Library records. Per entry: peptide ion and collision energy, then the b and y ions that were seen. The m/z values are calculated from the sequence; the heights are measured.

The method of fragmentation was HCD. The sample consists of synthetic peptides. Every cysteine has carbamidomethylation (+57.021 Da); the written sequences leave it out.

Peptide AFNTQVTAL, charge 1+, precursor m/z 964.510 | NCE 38
- 132.10 / 3% "y1"
- 203.14 / 7% "y2"
- 219.11 / 100% "b2"
- 304.19 / 3% "y3"
- 333.16 / 55% "b3"
- 434.20 / 70% "b4"
- 562.26 / 10% "b5"
- 661.33 / 3% "b6"

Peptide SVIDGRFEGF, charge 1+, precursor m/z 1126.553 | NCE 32
- 166.09 / 1% "y1"
- 187.11 / 7% "b2"
- 223.11 / 2% "y2"
- 300.19 / 4% "b3"
- 352.15 / 1% "y3"
- 415.22 / 1% "b4"
- 499.22 / 2% "y4"
- 628.34 / 14% "b6"
- 655.32 / 2% "y5"
- 712.34 / 100% "y6"
- 775.41 / 2% "b7"
- 827.37 / 5% "y7"
- 904.45 / 14% "b8"
- 961.47 / 4% "b9"

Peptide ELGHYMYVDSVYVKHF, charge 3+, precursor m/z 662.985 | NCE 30
- 166.09 / 29% "y1"
- 243.13 / 6% "b2"
- 265.66 / 2% "y4++"
- 303.15 / 100% "y2"
- 347.19 / 32% "y5++"
- 366.16 / 3% "b6++"
- 396.72 / 11% "y6++"
- 431.24 / 42% "y3"
- 437.21 / 13% "b4"
- 440.24 / 18% "y7++"
- 447.69 / 10% "b7++"
- 497.23 / 3% "b8++"
- 497.75 / 14% "y8++"
- 530.31 / 32% "y4"
- 547.29 / 5% "y9++"
- 554.74 / 8% "b9++"
- 598.26 / 5% "b10++"
- 600.28 / 16% "b5"
- 628.82 / 4% "y10++"
- 693.37 / 90% "y5"
- 731.32 / 32% "b6"
- 775.87 / 6% "y12++"
- 792.44 / 15% "y6"
- 844.40 / 4% "y13++"
- 872.91 / 6% "y14++"
- 879.47 / 20% "y7"
- 894.38 / 48% "b7"
- 993.45 / 14% "b8"
- 994.50 / 34% "y8"
- 1093.57 / 7% "y9"
- 1108.48 / 10% "b9"
- 1195.51 / 9% "b10"
- 1256.63 / 3% "y10"
- 1294.58 / 2% "b11"
- 1387.67 / 2% "y11"

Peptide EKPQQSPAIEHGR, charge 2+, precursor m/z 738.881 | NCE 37
- 175.12 / 7% "y1"
- 232.14 / 7% "y2"
- 369.20 / 36% "y3"
- 390.21 / 7% "y7++"
- 498.24 / 21% "y4"
- 561.79 / 3% "y10++"
- 610.31 / 34% "y11++"
- 611.31 / 8% "b5"
- 674.36 / 4% "y12++"
- 682.36 / 6% "y6"
- 779.42 / 100% "y7"
- 866.44 / 80% "b8"
- 994.51 / 69% "y9"
- 1122.57 / 16% "y10"
- 1219.62 / 50% "y11"

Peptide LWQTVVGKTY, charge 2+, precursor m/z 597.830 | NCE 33
- 182.08 / 54% "y1"
- 283.13 / 47% "y2"
- 284.16 / 5% "y5++"
- 300.17 / 100% "b2"
- 411.22 / 40% "y3"
- 428.23 / 26% "b3"
- 468.25 / 85% "y4"
- 529.28 / 13% "b4"
- 567.31 / 78% "y5"
- 666.38 / 28% "y6"
- 727.41 / 6% "b6"
- 767.43 / 63% "y7"
- 895.49 / 57% "y8"
- 1013.58 / 9% "b9"
- 1081.57 / 11% "y9"

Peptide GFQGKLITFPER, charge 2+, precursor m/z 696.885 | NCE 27
- 175.12 / 16% "y1"
- 205.10 / 20% "b2"
- 304.16 / 1% "y2"
- 333.16 / 26% "b3"
- 390.18 / 22% "b4"
- 401.21 / 41% "y3"
- 502.30 / 8% "y8++"
- 518.27 / 14% "b5"
- 530.81 / 19% "y9++"
- 548.28 / 30% "y4"
- 594.84 / 52% "y10++"
- 631.36 / 41% "b6"
- 649.33 / 77% "y5"
- 668.37 / 11% "y11++"
- 744.44 / 32% "b7"
- 762.41 / 82% "y6"
- 845.49 / 11% "b8"
- 875.50 / 100% "y7"
- 992.56 / 15% "b9"
- 1003.59 / 15% "y8"
- 1060.61 / 53% "y9"
- 1188.67 / 9% "y10"
- 1218.65 / 4% "b11"

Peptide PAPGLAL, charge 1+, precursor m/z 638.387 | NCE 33
- 169.10 / 7% "b2"
- 203.14 / 3% "y2"
- 266.15 / 1% "b3"
- 316.22 / 2% "y3"
- 323.17 / 9% "b4"
- 373.24 / 2% "y4"
- 436.26 / 13% "b5"
- 470.30 / 100% "y5"
- 507.29 / 10% "b6"
- 541.33 / 7% "y6"

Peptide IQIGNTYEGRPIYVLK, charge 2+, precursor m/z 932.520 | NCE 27
- 147.11 / 19% "y1"
- 242.15 / 100% "b2"
- 260.20 / 40% "y2"
- 355.23 / 14% "b3"
- 359.27 / 15% "y3"
- 412.26 / 5% "b4"
- 522.33 / 14% "y4"
- 526.30 / 4% "b5"
- 566.79 / 2% "b10++"
- 627.35 / 5% "b6"
- 671.86 / 8% "b12++"
- 726.90 / 4% "y12++"
- 732.47 / 14% "y6"
- 753.39 / 21% "b13++"
- 755.41 / 21% "y13++"
- 790.41 / 2% "b7"
- 802.93 / 34% "b14++"
- 811.95 / 78% "y14++"
- 859.47 / 11% "b15++"
- 875.98 / 26% "y15++"
- 888.57 / 2% "y7"
- 919.45 / 6% "b8"
- 945.59 / 23% "y8"
- 1074.63 / 13% "y9"
- 1132.57 / 16% "b10"
- 1237.69 / 19% "y10"
- 1338.74 / 11% "y11"
- 1342.71 / 13% "b12"
- 1452.78 / 10% "y12"
- 1505.77 / 12% "b13"
- 1509.81 / 42% "y13"
- 1604.84 / 27% "b14"
- 1622.89 / 37% "y14"
- 1717.93 / 11% "b15"